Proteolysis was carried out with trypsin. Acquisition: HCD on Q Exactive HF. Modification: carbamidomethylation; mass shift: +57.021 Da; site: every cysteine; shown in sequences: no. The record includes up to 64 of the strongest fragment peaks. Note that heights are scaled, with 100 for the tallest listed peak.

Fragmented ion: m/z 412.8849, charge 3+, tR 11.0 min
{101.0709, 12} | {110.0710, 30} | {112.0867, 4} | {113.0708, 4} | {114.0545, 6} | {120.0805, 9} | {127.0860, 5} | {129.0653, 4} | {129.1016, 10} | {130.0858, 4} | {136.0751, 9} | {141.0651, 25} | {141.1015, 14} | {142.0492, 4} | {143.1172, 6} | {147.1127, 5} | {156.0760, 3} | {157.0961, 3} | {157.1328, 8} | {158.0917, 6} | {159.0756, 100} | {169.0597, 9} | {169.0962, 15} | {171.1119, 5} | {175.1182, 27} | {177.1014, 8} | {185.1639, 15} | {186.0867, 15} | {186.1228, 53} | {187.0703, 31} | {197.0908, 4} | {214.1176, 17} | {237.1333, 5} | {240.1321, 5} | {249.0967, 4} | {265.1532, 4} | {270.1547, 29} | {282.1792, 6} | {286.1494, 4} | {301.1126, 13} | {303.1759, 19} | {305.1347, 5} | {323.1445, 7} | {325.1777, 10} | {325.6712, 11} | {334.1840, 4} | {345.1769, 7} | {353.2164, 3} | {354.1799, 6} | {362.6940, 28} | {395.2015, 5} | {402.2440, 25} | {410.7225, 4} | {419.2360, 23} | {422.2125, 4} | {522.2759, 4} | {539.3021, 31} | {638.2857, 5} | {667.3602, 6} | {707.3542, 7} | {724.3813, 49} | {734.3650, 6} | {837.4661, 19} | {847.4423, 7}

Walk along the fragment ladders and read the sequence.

Converting the precursor at m/z 412.8849 (3+) to neutral mass gives 1235.633 Da.

Beginning at water plus a proton (19.018), read the y ions from the C-terminus:
y1 175.1182: +156.1004 = R
y2 303.1759: +128.0577 = Q
y3 402.2440: +99.0681 = V
y4 539.3021: +137.0581 = H
y5 667.3602: +128.0581 = Q
y6 724.3813: +57.0211 = G
y7 837.4661: +113.0848 = L/I
Intact peptide (MH+) less the final y ion: 399.17 = a gap that this step does not resolve

The b series goes from the N-terminus, and its starting value is a proton (1.007):
b? 187.0703: +186.0630 = a mass that would fit W, or A + D, or E + G
b? 301.1126: +114.0423 = N

b 301.1126 plus y 837.4661 differs from the neutral mass plus two protons by 99.07 = V

Combined: [186.0630]NVLGQHVQR. These steps give only the mass of each gap. Mass does not tell L from I, so L stands for either.

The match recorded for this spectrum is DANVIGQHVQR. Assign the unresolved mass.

186.0630: DA, 186.064 by calculation
Total: 1235.637 Da calculated, 1235.633 Da from the precursor.

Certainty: 99%
Ions assigned: y1+ = 175.1182 | y2+ = 303.1759 | y3+ = 402.2440 | y4+ = 539.3021 | y4++ = 270.1547 | y5+ = 667.3602 | y5++ = 334.1840 | y6+ = 724.3813 | y6++ = 362.6940 | y7+ = 837.4661 | y7++ = 419.2360 | b2+ = 187.0703 | b3+ = 301.1126 | y1-NH3+ = 158.0917 | y2-NH3+ = 286.1494 | y4-NH3+ = 522.2759 | y5-NH3++ = 325.6712 | y6-NH3+ = 707.3542 | y6-NH3++ = 354.1799 | y7-NH3++ = 410.7225 | b2-H2O+ = 169.0597 | a2+ = 159.0756 | internal IG-CO = 143.1172 | internal IG = 171.1119 | internal AN = 186.0867 | internal NV-CO = 186.1228 | internal NV = 214.1176 | internal HV = 237.1333 | internal GQH = 323.1445 | internal GQHV = 422.2125 | imm. Q = 101.0709 | imm. H = 110.0710 | imm. R-NH3 = 112.0867